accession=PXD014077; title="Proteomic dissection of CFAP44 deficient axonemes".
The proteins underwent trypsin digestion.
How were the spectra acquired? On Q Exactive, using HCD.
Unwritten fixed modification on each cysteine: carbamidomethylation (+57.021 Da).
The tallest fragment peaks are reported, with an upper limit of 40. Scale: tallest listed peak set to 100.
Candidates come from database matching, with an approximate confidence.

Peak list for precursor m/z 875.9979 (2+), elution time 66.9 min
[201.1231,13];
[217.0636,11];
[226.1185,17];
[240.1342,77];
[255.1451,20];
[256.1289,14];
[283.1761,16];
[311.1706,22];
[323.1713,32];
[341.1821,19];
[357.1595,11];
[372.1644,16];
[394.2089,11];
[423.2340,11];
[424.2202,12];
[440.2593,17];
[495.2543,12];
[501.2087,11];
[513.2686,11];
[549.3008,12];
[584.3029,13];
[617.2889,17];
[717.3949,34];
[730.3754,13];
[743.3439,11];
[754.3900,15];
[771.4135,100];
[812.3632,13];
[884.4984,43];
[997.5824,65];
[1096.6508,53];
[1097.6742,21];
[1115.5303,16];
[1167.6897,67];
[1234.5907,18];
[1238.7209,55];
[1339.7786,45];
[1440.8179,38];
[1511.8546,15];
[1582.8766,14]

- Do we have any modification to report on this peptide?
  No, there is none to report.

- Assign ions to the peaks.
  440.2593	y4
771.4135	y7
884.4984	y8
997.5824	y9
1096.6508	y10
1167.6897	y11
1238.7209	y12
1339.7786	y13
1440.8179	y14
1511.8546	y15
240.1342	b3
311.1706	b4
513.2686	b6
584.3029	b7
255.1451	y2-17
423.2340	y4-17
754.3900	y7-17
394.2089	b5-18
495.2543	b6-18
283.1761	a4
256.1289	int SPA
341.1821	int PAAT

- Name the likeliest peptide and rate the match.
  1. APAATTAAVLLPFSPAPR (99%)

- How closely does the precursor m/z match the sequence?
  Taking 875.9962 as the calculated m/z, the error equals +2.0 ppm.

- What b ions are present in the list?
  b3, b4, b6 and b7.

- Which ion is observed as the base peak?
  The ion observed at m/z 771.4135 is y7. It represents the last 7 residues (PFSPAPR), charge 1+.

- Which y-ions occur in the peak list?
  y4, y7, y8, y9, y10, y11, y12, y13, y14 and y15.